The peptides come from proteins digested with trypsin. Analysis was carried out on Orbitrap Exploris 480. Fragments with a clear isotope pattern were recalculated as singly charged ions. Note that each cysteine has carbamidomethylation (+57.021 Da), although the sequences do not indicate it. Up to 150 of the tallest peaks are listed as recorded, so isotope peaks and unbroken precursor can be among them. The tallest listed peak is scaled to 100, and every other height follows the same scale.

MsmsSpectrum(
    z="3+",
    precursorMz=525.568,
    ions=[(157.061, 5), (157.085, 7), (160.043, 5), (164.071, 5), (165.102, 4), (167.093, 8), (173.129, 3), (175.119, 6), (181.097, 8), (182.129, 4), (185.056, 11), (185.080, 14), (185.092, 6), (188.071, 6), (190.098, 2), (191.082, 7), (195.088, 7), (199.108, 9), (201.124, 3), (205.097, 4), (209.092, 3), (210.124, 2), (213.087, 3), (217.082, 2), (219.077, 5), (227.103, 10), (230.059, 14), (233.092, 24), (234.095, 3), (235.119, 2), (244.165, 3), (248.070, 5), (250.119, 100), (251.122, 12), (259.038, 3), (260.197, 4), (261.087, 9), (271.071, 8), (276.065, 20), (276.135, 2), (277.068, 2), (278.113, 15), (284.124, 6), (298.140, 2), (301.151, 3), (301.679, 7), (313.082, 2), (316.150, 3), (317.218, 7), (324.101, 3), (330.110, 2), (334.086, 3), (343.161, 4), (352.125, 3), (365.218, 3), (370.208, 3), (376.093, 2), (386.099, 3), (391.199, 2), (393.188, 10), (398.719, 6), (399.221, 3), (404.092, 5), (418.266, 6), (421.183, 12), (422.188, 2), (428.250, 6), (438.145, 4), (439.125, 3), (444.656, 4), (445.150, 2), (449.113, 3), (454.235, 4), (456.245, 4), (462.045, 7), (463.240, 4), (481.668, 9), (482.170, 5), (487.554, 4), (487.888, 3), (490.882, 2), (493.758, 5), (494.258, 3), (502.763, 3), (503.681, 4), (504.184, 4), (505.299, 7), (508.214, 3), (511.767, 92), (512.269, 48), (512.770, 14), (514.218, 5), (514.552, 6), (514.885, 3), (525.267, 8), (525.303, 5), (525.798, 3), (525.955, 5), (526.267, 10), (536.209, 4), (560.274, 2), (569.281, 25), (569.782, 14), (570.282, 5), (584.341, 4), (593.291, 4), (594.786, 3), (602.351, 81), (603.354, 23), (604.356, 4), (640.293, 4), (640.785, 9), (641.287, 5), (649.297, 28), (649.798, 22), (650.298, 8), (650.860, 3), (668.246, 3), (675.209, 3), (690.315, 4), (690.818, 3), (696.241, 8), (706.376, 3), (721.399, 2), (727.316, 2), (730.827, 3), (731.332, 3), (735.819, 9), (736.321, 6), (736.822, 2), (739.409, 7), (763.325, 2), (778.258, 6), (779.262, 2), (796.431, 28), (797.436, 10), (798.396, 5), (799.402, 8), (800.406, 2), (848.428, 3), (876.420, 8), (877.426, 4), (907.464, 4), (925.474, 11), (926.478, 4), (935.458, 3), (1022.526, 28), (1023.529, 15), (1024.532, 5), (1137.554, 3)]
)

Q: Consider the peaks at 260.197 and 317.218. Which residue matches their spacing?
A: Spacing 57.021 -> glycine (G), residue mass 57.021.

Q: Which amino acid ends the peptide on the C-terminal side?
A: K (lysine).

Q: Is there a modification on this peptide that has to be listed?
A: Modified: yes (deamidation on Q6).

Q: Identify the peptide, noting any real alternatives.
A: {"NYCDPQ(deam)GHPSTGLK": "99%"}

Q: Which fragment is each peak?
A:
260.20 → y2
317.22 → y3
418.27 → y4
505.30 → y5
602.35 → y6
301.68 → y6^2
739.41 → y7
370.21 → y7^2
796.43 → y8
398.72 → y8^2
925.47 → y9
463.24 → y9^2
1022.53 → y10
511.77 → y10^2
1137.55 → y11
569.28 → y11^2
649.30 → y12^2
730.83 → y13^2
487.55 → y13^3
278.11 → b2
438.15 → b3
201.12 → y4-NH3^2
584.34 → y6-H2O
721.40 → y7-H2O
907.46 → y9-H2O
454.24 → y9-H2O^2
502.76 → y10-H2O^2
560.27 → y11-H2O^2
640.29 → y12-H2O^2
640.79 → y12-NH3^2
261.09 → b2-NH3
250.12 → a2
167.09 → internal-GH-CO
185.09 → internal-PS
195.09 → internal-GH
199.11 → internal-PQ(deam)-CO
213.09 → internal-DP
227.10 → internal-PQ(deam)
235.12 → internal-HP
248.07 → internal-CD-CO
276.07 → internal-CD
284.12 → internal-PQ(deam)G
324.10 → internal-YC
343.16 → internal-PSTG
421.18 → internal-PQ(deam)GH
439.13 → internal-YCD
456.25 → internal-PSTGL
251.12 → a2+i
277.07 → internal-CD+i
399.22 → y8^2+i
422.19 → internal-PQ(deam)GH+i
487.89 → y13^3+i
512.27 → y10^2+i
512.77 → y10^2+2i
569.78 → y11^2+i
570.28 → y11^2+2i
603.35 → y6+i
604.36 → y6+2i
641.29 → y12-NH3^2+i
649.80 → y12^2+i
650.30 → y12^2+2i
731.33 → y13^2+i
797.44 → y8+i
926.48 → y9+i
1023.53 → y10+i
1024.53 → y10+2i